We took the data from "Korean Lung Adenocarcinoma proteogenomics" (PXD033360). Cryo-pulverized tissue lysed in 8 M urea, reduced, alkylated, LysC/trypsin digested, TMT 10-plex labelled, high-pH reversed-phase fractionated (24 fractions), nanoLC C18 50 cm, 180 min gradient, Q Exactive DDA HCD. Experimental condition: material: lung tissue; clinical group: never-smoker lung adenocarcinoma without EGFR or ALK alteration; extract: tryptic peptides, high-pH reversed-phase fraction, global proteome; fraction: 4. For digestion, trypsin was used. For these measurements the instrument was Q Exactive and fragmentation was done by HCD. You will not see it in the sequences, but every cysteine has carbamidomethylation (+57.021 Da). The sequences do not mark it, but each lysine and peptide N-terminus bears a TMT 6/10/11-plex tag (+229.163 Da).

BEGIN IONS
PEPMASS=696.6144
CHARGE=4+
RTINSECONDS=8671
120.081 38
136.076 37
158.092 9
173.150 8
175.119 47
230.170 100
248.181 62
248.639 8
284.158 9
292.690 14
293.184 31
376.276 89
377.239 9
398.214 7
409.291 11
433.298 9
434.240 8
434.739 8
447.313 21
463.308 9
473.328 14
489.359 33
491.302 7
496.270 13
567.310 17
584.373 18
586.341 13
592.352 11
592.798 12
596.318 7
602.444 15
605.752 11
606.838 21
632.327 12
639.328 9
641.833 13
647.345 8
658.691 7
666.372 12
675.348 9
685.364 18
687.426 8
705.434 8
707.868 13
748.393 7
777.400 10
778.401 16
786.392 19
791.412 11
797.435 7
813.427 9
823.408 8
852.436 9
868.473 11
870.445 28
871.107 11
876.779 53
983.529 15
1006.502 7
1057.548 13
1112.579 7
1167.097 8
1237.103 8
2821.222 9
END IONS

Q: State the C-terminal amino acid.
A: R (arginine).

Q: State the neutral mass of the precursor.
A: Mass (neutral) 2782.428 Da, computed as (m/z − 1.00728) × 4.

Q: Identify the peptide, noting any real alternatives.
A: FAEKYDSDRTELGFTNYIR
ID confidence: 99%
Also possible: -

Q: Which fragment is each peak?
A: 175.119 -> y1 | 813.427 -> y6 | 870.445 -> y7 | 983.529 -> y8 | 1112.579 -> y9 | 685.364 -> y11^2 | 786.392 -> y13^2 | 377.239 -> b1 | 606.838 -> b6^2 | 707.868 -> b8^2 | 1167.097 -> b16^2 | 778.401 -> b16^3 | 158.092 -> y1-NH3 | 434.240 -> y3-NH3 | 398.214 -> y6-H2O^2 | 852.436 -> y7-H2O | 641.833 -> b7-NH3^2 | 777.400 -> b9-NH3^2 | 120.081 -> immonium F | 136.076 -> immonium Y | 230.170 -> tag ion

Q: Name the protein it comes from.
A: Protein disulfide-isomerase A5 (PDIA5, Q14554), residues 484 to 502.

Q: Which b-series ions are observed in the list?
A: b1, b6, b8 and b16.

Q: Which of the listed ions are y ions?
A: y1, y6, y7, y8, y9, y11 and y13.

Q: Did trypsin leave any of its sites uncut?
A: Number missed: 2, directly after K4 and R9.